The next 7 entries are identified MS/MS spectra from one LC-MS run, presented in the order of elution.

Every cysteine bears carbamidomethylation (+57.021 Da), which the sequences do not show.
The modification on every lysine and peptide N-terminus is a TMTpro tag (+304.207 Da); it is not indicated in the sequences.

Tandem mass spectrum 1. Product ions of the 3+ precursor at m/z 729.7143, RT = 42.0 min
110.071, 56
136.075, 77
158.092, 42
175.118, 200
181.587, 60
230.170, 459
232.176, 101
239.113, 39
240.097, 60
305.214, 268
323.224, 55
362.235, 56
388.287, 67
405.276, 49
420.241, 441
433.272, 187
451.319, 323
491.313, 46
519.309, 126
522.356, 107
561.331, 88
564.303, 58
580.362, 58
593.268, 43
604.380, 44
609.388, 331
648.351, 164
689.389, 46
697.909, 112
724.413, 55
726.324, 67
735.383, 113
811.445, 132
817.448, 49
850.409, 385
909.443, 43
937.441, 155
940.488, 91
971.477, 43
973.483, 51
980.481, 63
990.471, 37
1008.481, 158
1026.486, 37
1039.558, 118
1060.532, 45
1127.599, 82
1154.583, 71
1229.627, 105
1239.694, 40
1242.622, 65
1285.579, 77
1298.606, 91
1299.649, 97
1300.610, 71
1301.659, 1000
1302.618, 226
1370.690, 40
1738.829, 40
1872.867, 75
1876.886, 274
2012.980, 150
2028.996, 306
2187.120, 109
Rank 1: QQQQQDFEEKDR
P(correct): 90%
Backbone bonds with an ion: 7 of 11 | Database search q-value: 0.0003 | Protein match: Rab GTPase-binding effector protein 2 (Rabep2, Q91WG2) | Position in protein: 96-107 | Species: Mus musculus
Peak labels: y1-NH3 158.092; y1 175.118; tag ion 305.214; a1 405.276; b1 433.272; b2 561.331; y6^2+ 564.303; b3 689.389; b4 817.448; b10-H2O^2+ 940.488; b6 1060.532; y6 1127.599; y7 1242.622; y8 1370.690; parent 2187.120
Probably mixed in: DVESDSAK/2 at m/z 729.90, with y1 451.319; b2 519.309; y2 522.356; y3 609.388; b3 648.351; y4 724.413; b4 735.383; y5 811.445; b5 850.409; b6 937.441; b7 1008.481; y7 1039.558

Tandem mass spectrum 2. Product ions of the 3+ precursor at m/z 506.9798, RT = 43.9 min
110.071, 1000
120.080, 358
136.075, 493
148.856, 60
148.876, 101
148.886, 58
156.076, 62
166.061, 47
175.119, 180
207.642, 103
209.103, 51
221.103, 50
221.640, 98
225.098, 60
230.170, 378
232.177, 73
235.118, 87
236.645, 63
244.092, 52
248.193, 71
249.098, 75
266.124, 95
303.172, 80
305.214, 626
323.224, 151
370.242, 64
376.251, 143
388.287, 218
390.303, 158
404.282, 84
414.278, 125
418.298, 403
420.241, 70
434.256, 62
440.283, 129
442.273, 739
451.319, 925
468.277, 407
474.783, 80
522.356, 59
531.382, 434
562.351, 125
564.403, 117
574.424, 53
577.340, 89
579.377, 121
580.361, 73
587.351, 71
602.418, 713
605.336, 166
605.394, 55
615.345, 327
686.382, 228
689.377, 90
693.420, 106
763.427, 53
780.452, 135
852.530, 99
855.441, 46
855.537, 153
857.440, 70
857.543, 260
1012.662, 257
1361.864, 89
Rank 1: IIAHSNQK
P(correct): 99%
Backbone bonds with an ion: 7 of 7 | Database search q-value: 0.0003 | Protein match: Chromodomain-helicase-DNA-binding protein 1 (Chd1, P40201) | Position in protein: 392-399 | Species: Mus musculus
Peak labels: imm. H 110.071; tag ion 305.214; b4^2+ 370.242; a1 390.303; b1 418.298; y1 451.319; b2 531.382; y2-NH3 562.351; a3 574.424; y2 579.377; b3 602.418; y3 693.420; y4-NH3 763.427; y4 780.452

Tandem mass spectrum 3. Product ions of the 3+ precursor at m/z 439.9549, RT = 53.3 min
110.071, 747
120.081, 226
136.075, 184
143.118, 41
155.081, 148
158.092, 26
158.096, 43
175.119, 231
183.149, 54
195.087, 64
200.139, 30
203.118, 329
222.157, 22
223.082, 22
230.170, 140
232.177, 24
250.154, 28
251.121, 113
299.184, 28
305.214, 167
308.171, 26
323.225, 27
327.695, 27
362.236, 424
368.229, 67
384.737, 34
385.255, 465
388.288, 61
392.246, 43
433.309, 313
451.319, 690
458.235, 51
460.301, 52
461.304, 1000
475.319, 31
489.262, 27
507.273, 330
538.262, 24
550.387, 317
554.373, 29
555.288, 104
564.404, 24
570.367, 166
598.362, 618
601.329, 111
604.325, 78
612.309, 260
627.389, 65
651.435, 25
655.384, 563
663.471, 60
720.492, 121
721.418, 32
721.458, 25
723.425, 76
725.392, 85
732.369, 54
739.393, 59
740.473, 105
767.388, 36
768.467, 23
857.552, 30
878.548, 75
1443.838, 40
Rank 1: GVHGLVK
P(correct): 99%
Backbone bonds with an ion: 6 of 6 | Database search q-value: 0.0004 | Protein match: Carboxypeptidase D (Cpd, O89001) | Position in protein: 1211-1217 | Species: Mus musculus
Peak labels: imm. H 110.071; int(HG) 195.087; tag ion 305.214; int(HGL) 308.171; b1 362.236; b5^2+ 384.737; a2 433.309; y1 451.319; b2 461.304; y2 550.387; a3 570.367; b3 598.362; a4 627.389; b4 655.384; y3 663.471; y4 720.492; a5 740.473; b5 768.467; y5 857.552

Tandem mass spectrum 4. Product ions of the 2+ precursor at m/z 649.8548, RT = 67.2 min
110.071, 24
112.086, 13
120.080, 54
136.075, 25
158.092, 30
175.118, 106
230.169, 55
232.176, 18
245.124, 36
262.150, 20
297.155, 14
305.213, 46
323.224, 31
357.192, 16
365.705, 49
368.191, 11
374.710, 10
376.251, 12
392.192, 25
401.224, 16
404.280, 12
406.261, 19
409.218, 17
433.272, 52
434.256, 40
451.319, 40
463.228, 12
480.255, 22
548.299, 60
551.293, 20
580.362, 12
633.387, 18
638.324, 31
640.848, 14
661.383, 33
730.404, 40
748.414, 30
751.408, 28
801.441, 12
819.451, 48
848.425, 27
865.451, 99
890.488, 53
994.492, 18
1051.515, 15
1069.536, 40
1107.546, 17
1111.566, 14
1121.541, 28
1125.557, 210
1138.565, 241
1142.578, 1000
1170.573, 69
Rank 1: ENLSAAFSR
P(correct): 99%
Backbone bonds with an ion: 8 of 8 | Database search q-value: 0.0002 | Protein match: Eukaryotic peptide chain release factor GTP-binding subunit ERF3A (Gspt1, Q8R050) | Position in protein: 59-67 | Species: Mus musculus
Peak labels: imm. R-NH3 112.086; imm. F 120.080; y1-NH3 158.092; y1 175.118; y2-NH3 245.124; y2 262.150; tag ion 305.213; y3-NH3 392.192; a1 406.261; y3 409.218; b1 434.256; y4-NH3 463.228; y4 480.255; b2 548.299; y5 551.293; a3 633.387; y6 638.324; parent-H2O^2+ 640.848; b3 661.383; b4-H2O 730.404; b4 748.414; y7 751.408; b5-H2O 801.441; b5 819.451; y8-NH3 848.425; y8 865.451; b6 890.488

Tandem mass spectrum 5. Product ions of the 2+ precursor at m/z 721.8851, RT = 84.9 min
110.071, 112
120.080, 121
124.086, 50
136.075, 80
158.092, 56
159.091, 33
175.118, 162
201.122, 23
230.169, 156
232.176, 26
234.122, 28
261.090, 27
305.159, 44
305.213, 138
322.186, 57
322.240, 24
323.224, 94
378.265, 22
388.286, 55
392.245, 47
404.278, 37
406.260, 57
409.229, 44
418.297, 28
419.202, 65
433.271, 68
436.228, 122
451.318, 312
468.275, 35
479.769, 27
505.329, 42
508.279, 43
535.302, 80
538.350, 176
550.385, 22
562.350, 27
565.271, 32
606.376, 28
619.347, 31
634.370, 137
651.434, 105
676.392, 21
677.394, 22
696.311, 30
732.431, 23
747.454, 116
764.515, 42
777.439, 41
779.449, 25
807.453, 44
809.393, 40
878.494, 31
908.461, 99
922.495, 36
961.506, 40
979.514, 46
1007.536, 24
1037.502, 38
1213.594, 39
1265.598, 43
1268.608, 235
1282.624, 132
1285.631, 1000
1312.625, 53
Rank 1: TEVLMENFR
P(correct): 99%
Backbone bonds with an ion: 8 of 8 | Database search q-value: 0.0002 | Protein match: RuvB-like 1 (Ruvbl1, P60122) | Position in protein: 109-117 | Species: Mus musculus
Peak labels: imm. F 120.080; y1-NH3 158.092; y1 175.118; y2-NH3 305.159; tag ion 305.213; y2 322.186; a1 378.265; b1 406.260; y3-NH3 419.202; y3 436.228; b2 535.302; y4 565.271; a3 606.376; b3 634.370; y5 696.311; b4 747.454; y6 809.393; b5 878.494; y7 908.461; b6 1007.536; y8 1037.502

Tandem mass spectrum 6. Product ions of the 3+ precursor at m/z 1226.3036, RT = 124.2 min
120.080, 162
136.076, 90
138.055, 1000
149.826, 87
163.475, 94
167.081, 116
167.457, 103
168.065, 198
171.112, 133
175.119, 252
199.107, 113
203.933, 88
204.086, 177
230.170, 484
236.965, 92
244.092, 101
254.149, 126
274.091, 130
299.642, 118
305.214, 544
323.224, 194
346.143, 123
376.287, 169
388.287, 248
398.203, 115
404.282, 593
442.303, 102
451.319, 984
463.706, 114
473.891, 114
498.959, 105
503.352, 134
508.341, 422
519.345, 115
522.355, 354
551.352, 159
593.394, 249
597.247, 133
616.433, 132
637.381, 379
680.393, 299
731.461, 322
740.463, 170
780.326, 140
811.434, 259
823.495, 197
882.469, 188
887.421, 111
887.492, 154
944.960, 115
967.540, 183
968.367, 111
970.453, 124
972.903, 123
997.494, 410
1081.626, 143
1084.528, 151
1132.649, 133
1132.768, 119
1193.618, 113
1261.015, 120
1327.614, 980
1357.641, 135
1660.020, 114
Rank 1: VFEMADSQDPTM(ox)IGVAVDTVGILGSSVEGK
P(correct): 90%
Backbone bonds with an ion: 12 of 29 | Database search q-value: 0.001 | Protein match: 26S proteasome non-ATPase regulatory subunit 5 (Psmd5, Q8BJY1) | Position in protein: 300-329 | Species: Mus musculus
Peak labels: imm. F 120.080; tag ion 305.214; int(PTM(ox)) 346.143; a1 376.287; b1 404.282; y1 451.319; y2 508.341; b2 551.352; y3 637.381; b3 680.393; b4 811.434; b5 882.469; y7 967.540; b6 997.494; b7 1084.528; b9 1327.614

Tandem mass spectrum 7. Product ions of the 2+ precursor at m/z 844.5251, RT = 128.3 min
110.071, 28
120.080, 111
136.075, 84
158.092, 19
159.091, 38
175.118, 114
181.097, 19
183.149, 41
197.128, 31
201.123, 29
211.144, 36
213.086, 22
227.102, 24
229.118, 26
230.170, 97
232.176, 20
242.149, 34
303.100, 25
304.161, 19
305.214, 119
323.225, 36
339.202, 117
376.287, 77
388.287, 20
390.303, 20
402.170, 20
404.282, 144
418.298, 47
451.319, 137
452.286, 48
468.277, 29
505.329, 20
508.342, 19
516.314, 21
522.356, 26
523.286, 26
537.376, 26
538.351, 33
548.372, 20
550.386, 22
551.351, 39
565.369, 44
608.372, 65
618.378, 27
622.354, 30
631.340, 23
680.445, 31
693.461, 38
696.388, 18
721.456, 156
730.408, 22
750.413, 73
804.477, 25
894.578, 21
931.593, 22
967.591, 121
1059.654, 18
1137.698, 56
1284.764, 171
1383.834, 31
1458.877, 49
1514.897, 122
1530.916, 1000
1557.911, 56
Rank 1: VFGLPLQLLVER
P(correct): 99%
Backbone bonds with an ion: 9 of 11 | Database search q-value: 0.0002 | Protein match: Rho GTPase-activating protein SYDE1 (Syde1, Q9DBZ9) | Position in protein: 395-406 | Species: Mus musculus
Peak labels: imm. F 120.080; y1-NH3 158.092; y1 175.118; y2 304.161; tag ion 305.214; int(PLQ) 339.202; a1 376.287; b1 404.282; int(LPLQ) 452.286; y4 516.314; b2 551.351; int(PLQLL) 565.369; b3 608.372; a4 693.461; b4 721.456; b6 931.593; y8 967.591; b7 1059.654; y10 1137.698; y11 1284.764

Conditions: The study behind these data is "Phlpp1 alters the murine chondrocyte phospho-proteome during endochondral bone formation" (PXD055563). Biological source: Mus musculus. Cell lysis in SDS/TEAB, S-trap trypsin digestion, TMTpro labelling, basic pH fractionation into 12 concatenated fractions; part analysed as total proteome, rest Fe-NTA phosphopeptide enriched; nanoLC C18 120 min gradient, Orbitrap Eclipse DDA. Sample conditions: material: chondrocytes; extract: total protein (unenriched); fraction: 03. For digestion, trypsin was used.